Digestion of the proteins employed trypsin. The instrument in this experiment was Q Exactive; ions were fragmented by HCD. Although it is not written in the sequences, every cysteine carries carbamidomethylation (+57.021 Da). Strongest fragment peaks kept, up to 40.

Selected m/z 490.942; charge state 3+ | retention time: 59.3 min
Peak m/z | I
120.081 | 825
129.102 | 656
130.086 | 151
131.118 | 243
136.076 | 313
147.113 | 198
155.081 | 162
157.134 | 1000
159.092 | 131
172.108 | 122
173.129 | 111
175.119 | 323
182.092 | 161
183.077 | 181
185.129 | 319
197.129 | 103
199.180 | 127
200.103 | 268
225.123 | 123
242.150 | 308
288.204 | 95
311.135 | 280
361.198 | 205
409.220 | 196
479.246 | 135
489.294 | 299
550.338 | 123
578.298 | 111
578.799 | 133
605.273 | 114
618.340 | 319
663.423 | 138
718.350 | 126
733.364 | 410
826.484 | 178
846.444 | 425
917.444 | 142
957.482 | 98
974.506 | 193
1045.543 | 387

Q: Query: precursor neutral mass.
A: 1469.804 Da = 3 × (m/z − 1.00728).

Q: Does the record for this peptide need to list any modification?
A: No reportable modification.

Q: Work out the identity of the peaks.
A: 147.113 y1 +K | 489.294 y3 +WR | 618.340 y4 +E | 733.364 y5 +D | 846.444 y6 +L | 974.506 y7 +Q | 1045.543 y8 +A | 185.129 b2 +AL | 129.102 y1-H2O | 130.086 y1-NH3 | 957.482 y7-NH3 | 479.246 y7-NH3++ | 578.298 y9-H2O++ | 157.134 a2 | 172.108 int QA-CO | 200.103 int QA | 242.150 int IQ | 159.092 immonium W | 578.799 y9-H2O++ iso1

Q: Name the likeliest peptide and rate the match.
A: ALIQAQLDEWRK
How sure: 0.99

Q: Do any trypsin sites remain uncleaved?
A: Missed after R11; count 1.

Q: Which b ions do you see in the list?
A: b2.